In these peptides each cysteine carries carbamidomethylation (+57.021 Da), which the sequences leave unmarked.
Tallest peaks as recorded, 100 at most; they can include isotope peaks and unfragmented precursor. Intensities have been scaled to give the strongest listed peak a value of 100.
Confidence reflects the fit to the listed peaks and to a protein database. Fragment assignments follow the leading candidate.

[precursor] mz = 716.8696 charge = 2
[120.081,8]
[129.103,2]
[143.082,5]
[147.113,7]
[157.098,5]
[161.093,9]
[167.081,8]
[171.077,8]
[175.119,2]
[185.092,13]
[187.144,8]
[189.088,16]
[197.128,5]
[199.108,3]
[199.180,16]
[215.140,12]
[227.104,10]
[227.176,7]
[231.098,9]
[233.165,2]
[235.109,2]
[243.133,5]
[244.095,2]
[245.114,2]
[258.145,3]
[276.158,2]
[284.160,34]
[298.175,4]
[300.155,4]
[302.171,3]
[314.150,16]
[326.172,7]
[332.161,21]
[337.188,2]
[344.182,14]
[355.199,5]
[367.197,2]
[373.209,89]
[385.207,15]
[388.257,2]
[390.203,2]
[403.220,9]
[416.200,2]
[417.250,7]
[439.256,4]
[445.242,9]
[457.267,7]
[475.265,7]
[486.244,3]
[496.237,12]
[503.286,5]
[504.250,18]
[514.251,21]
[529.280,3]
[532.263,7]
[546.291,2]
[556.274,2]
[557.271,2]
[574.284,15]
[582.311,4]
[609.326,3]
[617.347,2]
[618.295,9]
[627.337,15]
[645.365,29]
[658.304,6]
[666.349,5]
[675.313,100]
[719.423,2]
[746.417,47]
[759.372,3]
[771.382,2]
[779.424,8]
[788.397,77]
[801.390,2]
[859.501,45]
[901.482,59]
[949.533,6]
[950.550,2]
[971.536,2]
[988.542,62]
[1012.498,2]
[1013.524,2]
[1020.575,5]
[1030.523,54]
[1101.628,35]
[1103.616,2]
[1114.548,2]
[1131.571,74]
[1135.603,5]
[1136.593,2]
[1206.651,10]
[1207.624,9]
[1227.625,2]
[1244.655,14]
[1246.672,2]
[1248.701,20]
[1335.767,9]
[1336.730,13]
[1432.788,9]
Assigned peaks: y1 +K at 147.113; y2 +E at 276.158; y3 +P at 373.209; y4 +M at 504.250; y5 +N at 618.295; y6 +G at 675.313; y7 +L at 788.397; y8 +L at 901.482; y9 +E at 1030.523; y10 +T at 1131.571; y11 +L at 1244.655; b2 +ST at 189.088; b3 +L at 302.171; b4 +T at 403.220; b5 +E at 532.263; y1-H2O at 129.103; y2-H2O at 258.145; y3-H2O at 355.199; y4-H2O at 486.244; y7-NH3 at 771.382; y10-NH3 at 1114.548; y11-NH3 at 1227.625; b2-H2O at 171.077; b3-H2O at 284.160; b4-H2O at 385.207; b5-H2O at 514.251; b6-H2O at 627.337; a2 at 161.093; internal TL-CO at 187.144; internal TL-H2O at 197.128; internal PE-CO at 199.108; internal LL-CO at 199.180; internal TL at 215.140; internal PE at 227.104; internal LL at 227.176; internal TE at 231.098; internal EL at 243.133; internal LTE-H2O at 326.172; internal LTE at 344.182; internal LGNM at 416.200; internal LTEL at 457.267
Top candidate: STLTELLGNMPEK 0.99
Modified residues: none; Theoretical neutral mass: 1431.7279 Da; Bonds covered: 11 of 12; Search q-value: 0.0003; From protein: DNA repair protein RAD50 (LOC113498435, A0A7E5W0S4); Location: 562-574; Taxon: Trichoplusia ni; Neutral mass: 1431.725 Da

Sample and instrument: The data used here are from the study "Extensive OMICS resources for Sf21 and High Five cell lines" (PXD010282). Species listed for the study: Spodoptera frugiperda and Trichoplusia ni. Sample conditions: strain: High Five; material: cells; extract: tryptic peptides, high pH reversed-phase prefractionated; method: MaxQuant Andromeda peak list, HCD FTMS. Digestion was done with trypsin. These are deconvoluted peaks, so an ion of higher charge, the precursor included, can appear at its 1+ m/z.